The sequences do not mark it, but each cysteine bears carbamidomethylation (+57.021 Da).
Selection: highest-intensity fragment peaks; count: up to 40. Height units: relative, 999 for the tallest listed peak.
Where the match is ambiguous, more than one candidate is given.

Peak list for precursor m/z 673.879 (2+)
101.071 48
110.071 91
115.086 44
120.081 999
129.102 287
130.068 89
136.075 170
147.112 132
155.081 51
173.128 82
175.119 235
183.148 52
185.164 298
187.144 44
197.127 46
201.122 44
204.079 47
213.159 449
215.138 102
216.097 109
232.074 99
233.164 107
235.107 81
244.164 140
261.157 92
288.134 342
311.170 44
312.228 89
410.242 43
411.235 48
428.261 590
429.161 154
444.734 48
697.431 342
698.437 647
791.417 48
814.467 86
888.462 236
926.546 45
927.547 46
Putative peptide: LVVFPTDDISLK
P(correct): 90%
Formula: C63H103N13O19
Explained intensity: 41%
Backbone bonds with an ion: 5 of 11
Neutral mass: 1345.743 Da
Residues the ladder does not order: L1-V2, T6-L11
Fragment ions: {"147.112": "y1", "791.417": "y7", "888.462": "y8", "444.734": "y8^2", "213.159": "b2", "312.228": "b3", "129.102": "y1-H2O", "185.164": "a2", "429.161": "internal PTDD", "120.081": "Imm-F"}

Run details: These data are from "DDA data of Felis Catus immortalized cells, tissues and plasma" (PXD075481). Material from Felis catus was analysed. Experimental condition: material: brain tissue; health: healthy. Enzyme used for proteolysis: trypsin. Fragmentation: HCD; instrument: Q Exactive HF.